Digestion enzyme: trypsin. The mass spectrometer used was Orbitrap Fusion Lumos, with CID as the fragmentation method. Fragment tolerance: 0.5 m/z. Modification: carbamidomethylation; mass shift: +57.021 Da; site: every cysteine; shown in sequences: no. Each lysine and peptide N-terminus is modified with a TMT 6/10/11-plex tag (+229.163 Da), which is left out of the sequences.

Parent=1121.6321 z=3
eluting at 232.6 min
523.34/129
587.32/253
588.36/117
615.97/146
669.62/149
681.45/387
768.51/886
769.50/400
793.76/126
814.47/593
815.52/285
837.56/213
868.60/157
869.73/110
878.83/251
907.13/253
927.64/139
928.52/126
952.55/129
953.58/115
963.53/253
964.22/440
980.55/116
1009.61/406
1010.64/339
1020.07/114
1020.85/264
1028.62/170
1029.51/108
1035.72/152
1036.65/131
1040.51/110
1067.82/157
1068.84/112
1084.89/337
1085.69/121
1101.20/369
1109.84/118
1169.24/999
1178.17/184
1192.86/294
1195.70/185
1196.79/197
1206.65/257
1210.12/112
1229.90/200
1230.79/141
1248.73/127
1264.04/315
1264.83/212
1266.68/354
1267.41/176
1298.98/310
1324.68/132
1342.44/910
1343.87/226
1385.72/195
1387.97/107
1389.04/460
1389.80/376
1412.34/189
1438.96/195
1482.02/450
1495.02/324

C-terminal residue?
It is lysine (K).

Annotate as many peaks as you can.
- y2, 523.34
- b1, 587.32
- b1 iso1, 588.36
- y4, 681.45
- b11++, 793.76
- y6, 837.56
- b4, 868.60
- b4 iso1, 869.73
- b13++, 878.83
- b14++, 907.13
- y7, 952.55
- b15++, 963.53
- y8, 1009.61
- b16++, 1020.07
- y20++, 1067.82
- b17++, 1084.89
- b19++, 1178.17
- y10, 1195.70
- b20++, 1206.65
- b7, 1229.90
- b7 iso1, 1230.79
- b21++, 1264.04
- y11, 1324.68
- b24++, 1385.72
- y26++, 1389.04

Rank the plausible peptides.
{"KPALPYTPGSDVAGIIESVGDGVSAFK": 0.99}

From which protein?
Quinone oxidoreductase (Cryz, Q6AYT0), residues 62 to 88.

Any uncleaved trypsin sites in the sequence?
Missed cleavages: none.

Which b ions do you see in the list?
b1, b4, b7, b11, b13, b14, b15, b16, b17, b19, b20, b21 and b24.

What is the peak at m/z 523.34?
mz=523.34; ion=y2; description=the last 2 residues (FK), charge 1+